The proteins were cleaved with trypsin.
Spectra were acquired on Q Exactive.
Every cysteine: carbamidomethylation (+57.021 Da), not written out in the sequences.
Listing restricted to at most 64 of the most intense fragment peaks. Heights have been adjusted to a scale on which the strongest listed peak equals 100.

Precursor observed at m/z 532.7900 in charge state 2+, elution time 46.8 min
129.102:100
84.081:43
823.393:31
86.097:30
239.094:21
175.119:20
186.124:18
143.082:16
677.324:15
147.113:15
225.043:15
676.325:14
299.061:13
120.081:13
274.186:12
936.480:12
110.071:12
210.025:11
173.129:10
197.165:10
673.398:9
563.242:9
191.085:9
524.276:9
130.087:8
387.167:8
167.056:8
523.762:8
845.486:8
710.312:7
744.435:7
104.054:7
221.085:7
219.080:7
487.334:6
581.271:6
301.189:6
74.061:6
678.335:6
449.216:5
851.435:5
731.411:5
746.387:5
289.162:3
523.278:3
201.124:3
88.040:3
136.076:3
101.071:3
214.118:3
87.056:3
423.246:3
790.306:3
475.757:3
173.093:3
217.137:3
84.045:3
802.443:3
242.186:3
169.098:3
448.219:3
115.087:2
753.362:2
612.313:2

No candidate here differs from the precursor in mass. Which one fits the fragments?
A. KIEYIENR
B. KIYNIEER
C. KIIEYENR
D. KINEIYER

C

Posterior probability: 99%
Peaks accounted for:
mz,ion
84.05,E-H2O immonium
84.08,K-NH3 immonium
86.10,L/I immonium
87.06,N immonium
136.08,Y immonium
175.12,y1
242.19,b2
289.16,y2
524.28,p-NH3++
581.27,y4
710.31,y5
823.39,y6
936.48,y7